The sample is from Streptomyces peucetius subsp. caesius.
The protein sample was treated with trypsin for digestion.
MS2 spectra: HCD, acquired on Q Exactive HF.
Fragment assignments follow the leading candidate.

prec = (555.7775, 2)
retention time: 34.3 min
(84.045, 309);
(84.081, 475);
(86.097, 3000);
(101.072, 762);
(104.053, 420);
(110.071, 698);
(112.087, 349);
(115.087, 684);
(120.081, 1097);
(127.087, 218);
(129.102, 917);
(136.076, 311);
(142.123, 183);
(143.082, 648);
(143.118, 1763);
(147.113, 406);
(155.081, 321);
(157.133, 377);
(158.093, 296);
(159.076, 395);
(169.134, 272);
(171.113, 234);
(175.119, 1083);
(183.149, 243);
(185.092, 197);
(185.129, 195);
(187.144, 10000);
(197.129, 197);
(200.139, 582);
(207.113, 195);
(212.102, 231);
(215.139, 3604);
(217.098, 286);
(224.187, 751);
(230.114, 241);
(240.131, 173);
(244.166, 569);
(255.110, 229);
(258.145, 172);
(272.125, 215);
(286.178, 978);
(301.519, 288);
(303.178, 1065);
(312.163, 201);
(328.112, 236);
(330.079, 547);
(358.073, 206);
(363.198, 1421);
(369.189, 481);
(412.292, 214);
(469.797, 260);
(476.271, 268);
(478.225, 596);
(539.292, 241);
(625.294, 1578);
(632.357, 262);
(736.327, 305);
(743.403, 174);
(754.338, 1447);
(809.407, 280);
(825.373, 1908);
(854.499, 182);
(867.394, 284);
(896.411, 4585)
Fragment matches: y_1+ +R (175.119), y_3+ +TS (363.198), y_4+ +D (478.225), y_5+ +F (625.294), y_6+ +E (754.338), y_7+ +A (825.373), y_8+ +A (896.411), b_2+ +TL (215.139), b_3+ +A (286.178), y_1-NH3+ (158.093), y_6-H2O+ (736.327), b_2-H2O+ (197.129), a_2+ (187.144), internal AA-CO (115.087), internal AA (143.082), internal LA-CO (157.133), internal LA (185.129), internal AAE (272.125), imm(E-H2O) (84.045), imm(L/I) (86.097), imm(R-NH3) (112.087), imm(F) (120.081)
Top hit: TLAAEFDTSR
P(correct): 99%
Runners-up: none close
Modified residues: none
Share of listed intensity explained: 68%
Precursor neutral mass: 1109.540 Da